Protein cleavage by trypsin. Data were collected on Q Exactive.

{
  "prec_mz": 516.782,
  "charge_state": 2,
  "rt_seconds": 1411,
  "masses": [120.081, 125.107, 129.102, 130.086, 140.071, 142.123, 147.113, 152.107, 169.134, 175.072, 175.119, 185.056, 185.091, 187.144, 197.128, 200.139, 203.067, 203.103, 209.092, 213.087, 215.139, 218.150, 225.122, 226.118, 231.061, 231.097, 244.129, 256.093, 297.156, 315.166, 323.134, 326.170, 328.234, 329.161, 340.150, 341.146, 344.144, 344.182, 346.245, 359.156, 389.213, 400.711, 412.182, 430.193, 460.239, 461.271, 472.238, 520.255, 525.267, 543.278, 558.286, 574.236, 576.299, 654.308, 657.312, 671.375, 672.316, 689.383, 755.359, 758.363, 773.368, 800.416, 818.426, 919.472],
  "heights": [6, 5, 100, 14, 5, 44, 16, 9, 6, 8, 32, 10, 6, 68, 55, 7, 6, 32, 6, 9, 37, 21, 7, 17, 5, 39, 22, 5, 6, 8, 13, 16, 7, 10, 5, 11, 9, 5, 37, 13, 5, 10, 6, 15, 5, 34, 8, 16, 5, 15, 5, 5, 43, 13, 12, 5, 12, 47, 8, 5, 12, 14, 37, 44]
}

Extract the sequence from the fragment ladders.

The precursor, m/z 516.782 with charge state 2+, has neutral mass 1031.549 Da.

The y ladder begins at 19.018 (water plus a proton) and is read from the C-terminus:
y1 147.113: +128.095 = K
y2 218.150: +71.037 = A
y3 346.245: +128.095 = K
y4 461.271: +115.026 = D
y5 576.299: +115.028 = D
y6 689.383: +113.084 = L/I
y7 818.426: +129.043 = E
y8 919.472: +101.046 = T
Taking the last y ion from MH+ leaves 113.08 = L/I

The b ions, taken from the N-terminus, build up from a proton (1.007):
b2 215.139: +214.132 = a gap (could be L/I + T, in either order)
b3 344.182: +129.043 = E

Calculated mass 1031.550 Da; matched peptide ITEIDDKAK. The ladders do not distinguish L from I.

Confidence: secure
Ion assignments:
  129.10 y_1-18
  130.09 y_1-17
  147.11 y_1
  187.14 a_2
  197.13 b_2-18
  200.14 y_2-18
  203.07 internal DD-28
  203.10 internal TE-28
  213.09 internal TE-18
  215.14 b_2
  218.15 y_2
  231.06 internal DD
  231.10 internal TE
  244.13 internal DK
  315.17 internal DKA
  326.17 b_3-18
  328.23 y_3-18
  344.14 internal IDD
  344.18 b_3
  346.25 y_3
  359.16 internal DDK
  400.71 y_7-18(2+)
  430.19 internal DDKA
  460.24 y_8(2+)
  461.27 y_4
  472.24 internal IDDK
  558.29 y_5-18
  576.30 y_5
  671.38 y_6-18
  689.38 y_6
  800.42 y_7-18
  818.43 y_7
  919.47 y_8